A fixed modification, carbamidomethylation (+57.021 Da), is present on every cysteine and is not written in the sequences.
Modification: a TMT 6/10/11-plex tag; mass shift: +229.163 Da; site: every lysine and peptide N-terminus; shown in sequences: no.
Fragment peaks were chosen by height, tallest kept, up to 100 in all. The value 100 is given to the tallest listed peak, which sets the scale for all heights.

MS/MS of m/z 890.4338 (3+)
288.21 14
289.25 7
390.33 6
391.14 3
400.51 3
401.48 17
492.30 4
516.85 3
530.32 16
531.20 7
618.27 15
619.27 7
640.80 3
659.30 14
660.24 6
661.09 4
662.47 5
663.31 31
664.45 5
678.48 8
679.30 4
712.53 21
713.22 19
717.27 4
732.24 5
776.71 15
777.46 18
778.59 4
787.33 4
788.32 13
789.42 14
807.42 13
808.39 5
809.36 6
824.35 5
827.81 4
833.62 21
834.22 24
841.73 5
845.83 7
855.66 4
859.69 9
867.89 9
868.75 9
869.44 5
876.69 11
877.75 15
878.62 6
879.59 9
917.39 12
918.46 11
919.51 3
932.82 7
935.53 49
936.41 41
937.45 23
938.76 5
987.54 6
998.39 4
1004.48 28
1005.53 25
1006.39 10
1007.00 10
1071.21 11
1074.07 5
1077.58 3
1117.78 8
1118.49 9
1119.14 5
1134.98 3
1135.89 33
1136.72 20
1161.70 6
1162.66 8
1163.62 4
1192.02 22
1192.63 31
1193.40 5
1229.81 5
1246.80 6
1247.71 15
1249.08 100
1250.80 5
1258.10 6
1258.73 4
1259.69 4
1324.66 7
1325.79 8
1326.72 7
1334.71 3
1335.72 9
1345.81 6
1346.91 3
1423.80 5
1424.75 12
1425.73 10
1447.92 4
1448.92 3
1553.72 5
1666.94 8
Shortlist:
* DFWEQPEYVELSEEEELLR - 0.99
Formula: C118[13C]4H178N25[15N]O41
Matched intensity: 28%
Bonds covered: 13 of 18
Protein match: F-box domain-containing protein (PAPYR_3582, A0ABQ8UN21)
Protein positions: 63-81
Protein's organism: Paratrimastix pyriformis
Neutral mass: 2668.280 Da
Fragment matches:
m/z 935.53: b5
m/z 1004.48: y8
m/z 1192.02: b17++
m/z 833.62: b11++
m/z 712.53: b9++
m/z 530.32: y4
m/z 776.71: b10++
m/z 659.30: y5
m/z 789.42: b4-H2O
m/z 288.21: y2
m/z 788.32: y6
m/z 807.42: b4
m/z 917.39: y7 or b5-H2O
m/z 867.89: y14++ or b12-H2O++
m/z 678.48: b3
m/z 1324.66: b8
m/z 531.20: y4 M+1
m/z 1345.81: y11
m/z 1423.80: b9
m/z 808.39: b4 M+1
m/z 679.30: b3 M+1
m/z 492.30: b2
m/z 1134.98: b16++
m/z 1346.91: y11 M+1

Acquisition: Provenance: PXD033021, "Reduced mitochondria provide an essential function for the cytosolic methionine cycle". Organism: Paratrimastix pyriformis. Digestion was done with trypsin. Run on Orbitrap Fusion, fragmented with CID. Fragment tolerance: 0.5 m/z.